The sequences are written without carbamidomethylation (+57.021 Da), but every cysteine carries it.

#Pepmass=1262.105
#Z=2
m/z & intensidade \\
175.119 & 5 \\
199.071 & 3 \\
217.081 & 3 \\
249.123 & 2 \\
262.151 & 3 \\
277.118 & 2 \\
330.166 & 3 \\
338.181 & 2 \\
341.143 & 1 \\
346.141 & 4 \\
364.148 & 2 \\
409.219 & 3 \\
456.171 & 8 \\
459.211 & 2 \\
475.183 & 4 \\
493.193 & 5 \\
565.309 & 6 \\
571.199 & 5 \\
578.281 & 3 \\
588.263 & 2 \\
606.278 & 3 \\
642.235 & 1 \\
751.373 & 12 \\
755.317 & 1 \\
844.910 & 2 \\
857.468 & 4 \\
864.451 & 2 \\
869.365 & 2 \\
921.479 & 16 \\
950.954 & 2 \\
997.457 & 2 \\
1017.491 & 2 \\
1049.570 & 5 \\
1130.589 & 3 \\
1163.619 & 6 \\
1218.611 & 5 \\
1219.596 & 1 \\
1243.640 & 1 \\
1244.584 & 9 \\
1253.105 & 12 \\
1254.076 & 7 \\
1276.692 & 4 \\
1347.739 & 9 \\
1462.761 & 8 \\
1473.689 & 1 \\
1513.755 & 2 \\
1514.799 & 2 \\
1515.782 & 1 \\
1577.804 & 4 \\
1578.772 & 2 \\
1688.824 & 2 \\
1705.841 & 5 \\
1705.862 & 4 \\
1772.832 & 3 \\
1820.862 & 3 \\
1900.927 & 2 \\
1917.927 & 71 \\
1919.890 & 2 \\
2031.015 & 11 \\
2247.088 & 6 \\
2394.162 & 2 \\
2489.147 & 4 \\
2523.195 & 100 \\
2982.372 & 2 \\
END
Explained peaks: 2523.195 is p; 1917.927 is y18; 921.479 is y9; 1253.105 is p-H2O^2+; 751.373 is y7; 2031.015 is y19; 1347.739 is y13; 456.171 is internal PDQD; 1462.761 is y14; 565.309 is y5; 1163.619 is y11; 2247.088 is y21; 571.199 is internal PDQDD; 1049.570 is y10; 1705.841 is y16; 493.193 is b4; 175.119 is y1; 475.183 is b4-H2O; 1276.692 is y12; 346.141 is b3-H2O; 1577.804 is y15; 199.071 is internal SE-H2O; 217.081 is internal SE; 409.219 is y3; 330.166 is internal SEL; 578.281 is a5; 606.278 is b5; 1772.832 is b16; 1820.862 is y17; 588.263 is b5-H2O; 950.954 is y18-NH3^2+; 277.118 is b2; 338.181 is y2; 1688.824 is y16-NH3; 864.451 is y8; 844.910 is y16-NH3^2+; 249.123 is a2; 2394.162 is y22; 364.148 is b3; 341.143 is internal PDQ; 642.235 is internal PDQDDA
Candidate: EFSELPDQDDALNKGIGEGVAYR
Probability: 99%
Chemical formula: C109H167N29O40
Intensity explained: 84%
Backbone bonds with an ion: 20 of 22
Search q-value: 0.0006
From protein: C2 domain-containing protein (NEMVEDRAFT_v1g98802, A7RZG6)
Measured neutral mass: 2522.195 Da

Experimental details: Taxonomy: Nematostella vectensis. Cleavage enzyme: trypsin. Acquisition instrument: Q Exactive. These are deconvoluted peaks, so an ion of higher charge, the precursor included, can appear at its 1+ m/z.